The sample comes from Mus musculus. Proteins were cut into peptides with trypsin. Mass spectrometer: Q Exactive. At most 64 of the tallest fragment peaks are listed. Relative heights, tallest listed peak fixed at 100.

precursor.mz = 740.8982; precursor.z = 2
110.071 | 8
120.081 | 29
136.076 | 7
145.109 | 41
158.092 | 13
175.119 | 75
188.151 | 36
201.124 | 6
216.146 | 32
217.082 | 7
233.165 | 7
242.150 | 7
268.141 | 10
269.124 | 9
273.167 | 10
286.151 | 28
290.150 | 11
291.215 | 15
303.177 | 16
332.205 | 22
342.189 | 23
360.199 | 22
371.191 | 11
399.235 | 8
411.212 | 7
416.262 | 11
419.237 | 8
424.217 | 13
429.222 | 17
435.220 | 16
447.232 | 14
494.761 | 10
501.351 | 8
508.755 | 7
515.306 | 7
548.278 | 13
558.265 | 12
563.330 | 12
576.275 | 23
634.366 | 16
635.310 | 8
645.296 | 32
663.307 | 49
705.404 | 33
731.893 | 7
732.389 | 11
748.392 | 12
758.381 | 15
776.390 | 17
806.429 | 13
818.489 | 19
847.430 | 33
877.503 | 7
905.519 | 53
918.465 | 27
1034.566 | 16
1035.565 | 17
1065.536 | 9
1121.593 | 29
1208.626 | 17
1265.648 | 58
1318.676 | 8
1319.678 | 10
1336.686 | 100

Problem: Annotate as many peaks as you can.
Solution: 175.119: y1, 1265.648: y12, 905.519: y8, 663.307: b6, 145.109: intact tag, 188.151: a1, 705.404: y6, 847.430: b8, 645.296: b6-H2O, 216.146: b1, 1121.593: y10, 120.081: immonium F, 286.151: y2-NH3, 918.465: b9, 576.275: b5, 342.189: b3-H2O, 360.199: b3, 332.205: a3, 818.489: y7, 776.390: b7, 429.222: b4-H2O, 1035.565: y9 iso1, 1208.626: y11, 303.177: y2, 1034.566: y9, 634.366: y5, 758.381: b7-H2O, 447.232: b4, 158.092: y1-NH3, 548.278: a5, 558.265: b5-H2O, 563.330: y4, 748.392: a7, 290.150: AAF internal, 416.262: y3, 732.389: parent-NH3^2, 273.167: b2, 1065.536: b10, 419.237: a4, 635.310: a6, 399.235: y3-NH3, 217.082: SE internal, 242.150: IQ internal, 731.893: parent-H2O^2, 201.124: SI internal

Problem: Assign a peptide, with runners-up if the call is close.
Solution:
1) [iTRAQ4plex]-AGSSESIAAFIQR, 0.99

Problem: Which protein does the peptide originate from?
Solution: Large proline-rich protein BAG6 (Bag6, Q9Z1R2), residues 742 to 754.

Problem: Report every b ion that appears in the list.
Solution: b1, b2, b3, b4, b5, b6, b7, b8, b9 and b10.

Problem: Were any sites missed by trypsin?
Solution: Zero.

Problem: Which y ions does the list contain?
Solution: y1, y2, y3, y4, y5, y6, y7, y8, y9, y10, y11 and y12.